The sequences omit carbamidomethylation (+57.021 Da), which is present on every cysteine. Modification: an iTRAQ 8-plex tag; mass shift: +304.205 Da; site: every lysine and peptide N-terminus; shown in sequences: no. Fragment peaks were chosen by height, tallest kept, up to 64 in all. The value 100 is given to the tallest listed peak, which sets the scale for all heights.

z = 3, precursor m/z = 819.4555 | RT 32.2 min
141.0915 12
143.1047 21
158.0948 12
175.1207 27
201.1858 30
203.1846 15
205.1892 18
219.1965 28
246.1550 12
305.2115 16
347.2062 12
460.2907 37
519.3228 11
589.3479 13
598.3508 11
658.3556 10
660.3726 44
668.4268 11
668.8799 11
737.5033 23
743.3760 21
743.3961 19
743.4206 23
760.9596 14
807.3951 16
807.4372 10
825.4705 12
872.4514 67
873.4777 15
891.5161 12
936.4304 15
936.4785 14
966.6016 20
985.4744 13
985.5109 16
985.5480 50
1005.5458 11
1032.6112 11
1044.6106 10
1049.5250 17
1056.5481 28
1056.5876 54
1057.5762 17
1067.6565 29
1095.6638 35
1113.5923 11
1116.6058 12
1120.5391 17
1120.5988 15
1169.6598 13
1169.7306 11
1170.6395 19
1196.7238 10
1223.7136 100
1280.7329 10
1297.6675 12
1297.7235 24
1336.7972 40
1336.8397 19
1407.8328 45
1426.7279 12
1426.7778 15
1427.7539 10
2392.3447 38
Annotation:
158.09  y1-17
175.12  y1
246.16  y2
305.21  tag ion
347.21  y3
460.29  y4
660.37  y6
737.50  b1
743.40  y7-64
760.96  b8^2
807.40  y7
825.47  b9^2
936.43  y8
966.60  b3
1049.53  y9
1067.66  a4
1095.66  b4
1120.54  y10
1223.71  b5
1336.80  b6
1407.83  b7
Call: KTQEQLALEM(+15.99)AELTAR
Match confidence: 99%
Molecular formula: C91[13C]14H182N28[15N]2O34S | Error: -4.8 ppm | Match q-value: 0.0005

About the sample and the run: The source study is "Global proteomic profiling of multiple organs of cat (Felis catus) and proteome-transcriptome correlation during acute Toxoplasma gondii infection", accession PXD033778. The sample was sourced from Felis catus. Sample conditions: time: 7 days post-infection. Protease for the digest: trypsin. Instrument of acquisition: TripleTOF 5600.